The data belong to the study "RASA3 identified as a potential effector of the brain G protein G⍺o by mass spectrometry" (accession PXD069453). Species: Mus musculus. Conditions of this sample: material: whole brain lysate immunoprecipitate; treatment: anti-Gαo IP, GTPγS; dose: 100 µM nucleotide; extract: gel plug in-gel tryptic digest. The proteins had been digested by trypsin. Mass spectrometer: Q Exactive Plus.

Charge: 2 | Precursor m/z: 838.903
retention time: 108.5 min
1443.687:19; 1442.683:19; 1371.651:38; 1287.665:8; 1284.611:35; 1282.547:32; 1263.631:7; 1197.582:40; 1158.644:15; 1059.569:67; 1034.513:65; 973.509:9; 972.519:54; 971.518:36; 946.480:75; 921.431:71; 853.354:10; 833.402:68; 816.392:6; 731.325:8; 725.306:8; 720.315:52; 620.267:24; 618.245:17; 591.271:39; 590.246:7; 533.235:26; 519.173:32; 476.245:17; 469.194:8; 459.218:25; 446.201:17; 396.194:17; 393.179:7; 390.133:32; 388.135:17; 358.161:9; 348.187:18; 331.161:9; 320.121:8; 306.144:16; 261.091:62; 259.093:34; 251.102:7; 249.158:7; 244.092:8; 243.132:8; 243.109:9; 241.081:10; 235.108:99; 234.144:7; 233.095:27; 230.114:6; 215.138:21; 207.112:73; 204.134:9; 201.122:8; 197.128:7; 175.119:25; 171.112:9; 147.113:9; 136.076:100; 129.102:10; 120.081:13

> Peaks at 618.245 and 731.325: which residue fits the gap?
Spacing 113.080 -> leucine or isoleucine (L/I), residue mass 113.084.

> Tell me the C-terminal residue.
Lysine, K.

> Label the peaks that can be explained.
129.102 [y1-H2O] | 147.113 [y1] | 233.095 [a2] | 234.144 [y2] | 261.091 [b2] | 331.161 [y3-NH3] | 348.187 [y3] | 358.161 [internal EEV] | 388.135 [internal EEE] | 390.133 [b3] | 459.218 [y4-NH3] | 476.245 [y4] | 519.173 [b4] | 590.246 [a5] | 591.271 [y5] | 618.245 [b5] | 720.315 [y6] | 731.325 [b6] | 833.402 [y7] | 946.480 [y8] | 1059.569 [y9] | 1158.644 [y10] | 1287.665 [y11]

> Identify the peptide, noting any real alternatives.
MEEEVLLLEDQNSK
Conf.: near certain

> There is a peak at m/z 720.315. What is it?
The annotation at m/z 720.315 is y6, which stands for the last 6 residues (EDQNSK), charge 1+.